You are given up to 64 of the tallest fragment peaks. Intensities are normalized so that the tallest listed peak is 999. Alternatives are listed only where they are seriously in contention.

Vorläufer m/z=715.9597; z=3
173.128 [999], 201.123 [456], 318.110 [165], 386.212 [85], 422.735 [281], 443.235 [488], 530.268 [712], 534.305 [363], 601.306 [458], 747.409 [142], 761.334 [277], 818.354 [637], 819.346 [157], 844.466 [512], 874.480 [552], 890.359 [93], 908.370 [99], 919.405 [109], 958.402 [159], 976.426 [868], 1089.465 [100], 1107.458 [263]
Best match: TVMGEMGMAMMGTGC(+57.02)ASGPNR (confident, 99%)
Mods: carbamidomethylation on C15; Molecular formula: C82H140N26O29S6; Calculated mass: 2144.8604 Da; Matched intensity: 75%; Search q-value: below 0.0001; Species: Pseudomonas putida; Order not fixed by the main ion series: T1-V2, M3-A9, P19-R21
Matched peaks: 386.212 is y3 | 443.235 is y4 | 530.268 is y5 | 601.306 is y6 | 761.334 is y7 | 818.354 is y8 | 919.405 is y9 | 976.426 is y10 | 1107.458 is y11 | 201.123 is b2 | 908.370 is b9 | 958.402 is y10-18 | 1089.465 is y11-18 | 890.359 is b9-18 | 173.128 is a2 | 318.110 is internal-MGE

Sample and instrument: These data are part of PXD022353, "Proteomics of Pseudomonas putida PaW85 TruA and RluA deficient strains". Organism: Pseudomonas putida KT2440. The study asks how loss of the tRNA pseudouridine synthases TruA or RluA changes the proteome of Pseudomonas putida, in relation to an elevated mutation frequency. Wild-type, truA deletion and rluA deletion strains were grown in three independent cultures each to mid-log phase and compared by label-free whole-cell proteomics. Conditions of this sample: strain: PaW85 (KT2440 isogenic); material: whole cells; genotype: wild type; medium: M9 glucose + casamino acids; time: mid-log phase. Proteins were cut into peptides with trypsin. Acquisition was done on LTQ Orbitrap XL.